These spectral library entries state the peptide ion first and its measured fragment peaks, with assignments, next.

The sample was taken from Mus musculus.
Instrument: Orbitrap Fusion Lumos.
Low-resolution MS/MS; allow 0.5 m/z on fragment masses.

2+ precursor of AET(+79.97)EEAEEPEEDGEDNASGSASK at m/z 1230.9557
Masse 138.05, Int. 26.95
Masse 173.09, Int. 24.18 = a2+
Masse 195.08, Int. 23.25
Masse 201.14, Int. 41.43 = b2+
Masse 213.07, Int. 53.76
Masse 227.13, Int. 28.08
Masse 234.15, Int. 29.47 = y2+
Masse 241.08, Int. 23.84
Masse 284.08, Int. 64.65 = b3-H3PO4+
Masse 285.09, Int. 24.02
Masse 312.14, Int. 34.50
Masse 324.00, Int. 32.54
Masse 330.08, Int. 30.57
Masse 342.16, Int. 63.09
Masse 356.09, Int. 33.59
Masse 367.09, Int. 23.99
Masse 370.17, Int. 22.24
Masse 385.23, Int. 35.35
Masse 395.13, Int. 35.99
Masse 413.20, Int. 79.74 = b4-H3PO4+
Masse 414.12, Int. 26.12 = b4-H3PO4+ isotope
Masse 449.18, Int. 35.77 = y5+
Masse 453.20, Int. 40.33
Masse 471.08, Int. 33.28
Masse 514.20, Int. 30.76
Masse 524.26, Int. 39.16
Masse 536.25, Int. 53.17 = y6+
Masse 542.17, Int. 100.00 = b5-H3PO4+
Masse 595.25, Int. 23.75
Masse 607.26, Int. 32.28 = y7+
Masse 608.32, Int. 22.67
Masse 613.27, Int. 43.19 = b6-H3PO4+
Masse 614.25, Int. 24.21
Masse 721.31, Int. 52.64 = y8+
Masse 722.35, Int. 27.49 = y8+ isotope
Masse 742.31, Int. 35.55 = b7-H3PO4+
Masse 772.20, Int. 24.37
Masse 790.38, Int. 41.21
Masse 836.34, Int. 31.91 = y9+
Masse 1022.49, Int. 55.03 = y11+
Confidence: 0.99